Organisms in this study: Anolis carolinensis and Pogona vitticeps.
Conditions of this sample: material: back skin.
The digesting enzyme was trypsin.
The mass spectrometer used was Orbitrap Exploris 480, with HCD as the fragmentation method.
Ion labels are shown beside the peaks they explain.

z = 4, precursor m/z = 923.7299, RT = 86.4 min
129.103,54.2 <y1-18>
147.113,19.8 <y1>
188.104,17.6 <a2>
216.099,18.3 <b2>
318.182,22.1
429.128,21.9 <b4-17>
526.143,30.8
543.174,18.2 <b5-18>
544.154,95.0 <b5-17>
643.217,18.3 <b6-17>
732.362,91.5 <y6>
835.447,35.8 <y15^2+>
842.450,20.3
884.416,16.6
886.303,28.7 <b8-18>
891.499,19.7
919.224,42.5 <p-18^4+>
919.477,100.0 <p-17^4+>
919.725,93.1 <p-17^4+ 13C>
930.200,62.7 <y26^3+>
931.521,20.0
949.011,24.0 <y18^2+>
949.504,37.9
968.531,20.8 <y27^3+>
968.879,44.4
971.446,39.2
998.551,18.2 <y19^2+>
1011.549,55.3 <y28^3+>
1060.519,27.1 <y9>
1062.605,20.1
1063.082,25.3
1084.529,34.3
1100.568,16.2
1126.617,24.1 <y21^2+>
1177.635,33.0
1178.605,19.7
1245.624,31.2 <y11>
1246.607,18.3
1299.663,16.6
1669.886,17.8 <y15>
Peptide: QSDDDVEDPVLQVKQVGVAPLTIGKNVDPEEMVK 90%
Chemical formula: C159H263N41O57S | Intensity explained: 68% | Bonds covered: 12 of 33 | Protein: Collagen alpha-3(VI) chain isoform X2 (COL6A3, A0A6J0UD58) | Residues: 1352-1385 | Organism: Pogona vitticeps